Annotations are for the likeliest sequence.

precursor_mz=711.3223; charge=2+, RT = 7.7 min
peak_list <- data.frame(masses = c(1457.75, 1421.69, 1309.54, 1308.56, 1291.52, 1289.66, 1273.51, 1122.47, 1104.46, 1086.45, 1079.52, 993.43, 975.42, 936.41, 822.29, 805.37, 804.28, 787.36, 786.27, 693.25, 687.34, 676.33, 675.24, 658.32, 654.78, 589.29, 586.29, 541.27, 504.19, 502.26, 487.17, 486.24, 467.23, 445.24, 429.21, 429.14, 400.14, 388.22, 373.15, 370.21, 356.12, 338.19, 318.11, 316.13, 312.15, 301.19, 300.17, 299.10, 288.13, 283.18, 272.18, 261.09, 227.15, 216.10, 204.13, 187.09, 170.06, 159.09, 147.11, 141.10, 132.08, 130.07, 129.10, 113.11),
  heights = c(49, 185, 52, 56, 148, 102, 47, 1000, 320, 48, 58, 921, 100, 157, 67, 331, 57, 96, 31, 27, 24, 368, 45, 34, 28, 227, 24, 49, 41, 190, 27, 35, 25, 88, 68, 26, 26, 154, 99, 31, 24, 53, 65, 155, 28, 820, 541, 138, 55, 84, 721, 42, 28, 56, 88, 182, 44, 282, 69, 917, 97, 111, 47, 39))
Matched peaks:
129.10	y1-H2O
147.11	y1
159.09	imm(W)
204.13	y2
261.09	ME internal
272.18	a2
283.18	y3-H2O
288.13	WE-CO internal
300.17	b2
301.19	y3
316.13	WE internal
318.11	EGM internal
370.21	y4-H2O
373.15	WEG internal
388.22	y4
429.21	b3
445.24	y5
486.24	b4
502.26	y6
504.19	WEGM internal
589.29	y7
654.78	y13++
676.33	y8
787.36	y9-H2O
805.37	y9
936.41	y10
975.42	y11-H2O
993.43	y11
1104.46	y12-H2O
1122.47	y12
1291.52	y13-NH3
1308.56	y13
Sequences that fit:
1. IWEGMESSGGSPGK (prob. 0.99)
Formula: C60H92N16O22S
Explained intensity: 73%
Bonds covered: 13 of 13
Measured neutral mass: 1420.630 Da

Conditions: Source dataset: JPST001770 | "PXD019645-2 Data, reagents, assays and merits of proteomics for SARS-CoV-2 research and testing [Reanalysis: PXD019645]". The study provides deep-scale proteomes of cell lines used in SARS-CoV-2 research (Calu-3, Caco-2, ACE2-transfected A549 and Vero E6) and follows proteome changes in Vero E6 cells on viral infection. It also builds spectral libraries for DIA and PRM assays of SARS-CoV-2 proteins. The proteins were cleaved with trypsin. Mass spectrometer used: Orbitrap Fusion Lumos.